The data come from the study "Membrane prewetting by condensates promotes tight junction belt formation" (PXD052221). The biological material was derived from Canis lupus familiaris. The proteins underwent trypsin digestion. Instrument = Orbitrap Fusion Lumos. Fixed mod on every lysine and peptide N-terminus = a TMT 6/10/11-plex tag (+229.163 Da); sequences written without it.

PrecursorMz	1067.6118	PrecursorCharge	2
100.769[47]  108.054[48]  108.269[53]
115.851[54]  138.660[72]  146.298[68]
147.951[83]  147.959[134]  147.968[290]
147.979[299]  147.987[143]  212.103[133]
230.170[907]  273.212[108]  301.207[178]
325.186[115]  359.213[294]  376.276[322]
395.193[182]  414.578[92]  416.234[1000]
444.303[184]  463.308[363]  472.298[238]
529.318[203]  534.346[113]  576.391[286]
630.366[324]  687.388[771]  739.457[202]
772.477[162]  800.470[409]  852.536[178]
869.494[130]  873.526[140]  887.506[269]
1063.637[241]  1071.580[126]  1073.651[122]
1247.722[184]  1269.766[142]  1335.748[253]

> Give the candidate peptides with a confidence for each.
ADLTGISPSPNLYLSK, probability 99%

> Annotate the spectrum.
- int(PN), 212.103
- whole tag, 230.170
- a1, 273.212
- b1, 301.207
- int(PNL), 325.186
- y1, 376.276
- b2, 416.234
- y2, 463.308
- b3, 529.318
- y3, 576.391
- b4, 630.366
- b5, 687.388
- y4, 739.457
- a6, 772.477
- b6, 800.470
- y5, 852.536
- b7-H2O, 869.494
- b7, 887.506
- y7, 1063.637
- b9, 1071.580
- y9, 1247.722

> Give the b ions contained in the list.
b1, b2, b3, b4, b5, b6, b7 and b9.

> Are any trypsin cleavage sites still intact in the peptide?
The peptide contains none.

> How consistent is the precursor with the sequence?
Error +0.2 ppm vs. calculated m/z 1067.6116.